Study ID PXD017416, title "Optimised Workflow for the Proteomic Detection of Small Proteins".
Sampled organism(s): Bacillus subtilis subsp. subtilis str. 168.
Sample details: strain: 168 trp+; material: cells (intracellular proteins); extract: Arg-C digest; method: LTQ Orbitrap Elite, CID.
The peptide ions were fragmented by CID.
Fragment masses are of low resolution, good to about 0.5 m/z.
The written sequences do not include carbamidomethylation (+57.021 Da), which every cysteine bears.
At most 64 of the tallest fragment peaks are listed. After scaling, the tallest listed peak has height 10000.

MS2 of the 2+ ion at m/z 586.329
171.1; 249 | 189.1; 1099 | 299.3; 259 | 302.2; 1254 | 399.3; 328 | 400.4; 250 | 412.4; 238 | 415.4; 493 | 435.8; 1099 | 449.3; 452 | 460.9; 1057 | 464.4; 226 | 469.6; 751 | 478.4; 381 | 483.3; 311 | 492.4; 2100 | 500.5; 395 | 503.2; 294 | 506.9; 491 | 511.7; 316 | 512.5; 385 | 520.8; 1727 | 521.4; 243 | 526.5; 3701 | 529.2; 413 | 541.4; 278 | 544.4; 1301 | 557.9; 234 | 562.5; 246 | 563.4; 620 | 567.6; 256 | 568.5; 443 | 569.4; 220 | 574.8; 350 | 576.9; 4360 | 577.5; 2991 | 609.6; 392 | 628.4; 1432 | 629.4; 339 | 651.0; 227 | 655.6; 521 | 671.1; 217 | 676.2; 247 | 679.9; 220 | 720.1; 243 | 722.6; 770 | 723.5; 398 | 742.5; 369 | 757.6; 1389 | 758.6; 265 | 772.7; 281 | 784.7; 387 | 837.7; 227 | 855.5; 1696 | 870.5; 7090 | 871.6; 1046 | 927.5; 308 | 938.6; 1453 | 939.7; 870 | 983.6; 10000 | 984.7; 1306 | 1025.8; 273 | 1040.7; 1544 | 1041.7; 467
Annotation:
* 302.2 = y3
* 435.8 = b8^2+
* 449.3 = b4
* 520.8 = b10^2+
* 563.4 = b5
* 576.9 = precursor-H2O^2+
* 609.6 = y6
* 870.5 = b8
* 871.6 = b8 13C
* 927.5 = b9
* 1040.7 = b10
* 1041.7 = b10 13C
Best hit: TLHPNIHGGLL 0.85; or something unlisted 0.15
Calculated mass: 1170.6509 Da; Backbone bonds with an ion: 5 of 10; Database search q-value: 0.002; Source protein: Bifunctional purine biosynthesis protein PurH (purH, P12048); Position in protein: 66-76; Neutral mass: 1170.643 Da; Residues whose order the peaks leave open: T1-P4, I6-G8